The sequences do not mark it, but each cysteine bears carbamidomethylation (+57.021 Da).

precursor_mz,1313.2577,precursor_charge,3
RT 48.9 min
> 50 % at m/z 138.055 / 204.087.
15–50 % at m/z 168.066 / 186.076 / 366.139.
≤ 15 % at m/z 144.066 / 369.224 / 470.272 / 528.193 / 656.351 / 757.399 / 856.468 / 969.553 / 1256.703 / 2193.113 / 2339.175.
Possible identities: no reliable match
Precursor neutral mass: 3936.751 Da

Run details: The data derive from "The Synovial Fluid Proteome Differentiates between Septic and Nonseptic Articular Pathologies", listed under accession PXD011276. The sample was taken from Equus caballus. Synovial fluid treated with hyaluronidase, low-abundance proteins enriched with ProteoMiner beads, on-bead trypsin digestion with RapiGest; nano-LC C18 2 h gradient, Q Exactive HF positive DDA top12 HCD; Progenesis QI label-free quantification. Conditions of this sample: material: synovial fluid; health: osteochondrosis; extract: ProteoMiner low-abundance protein enrichment, on-bead tryptic digest. The proteins had been digested by trypsin.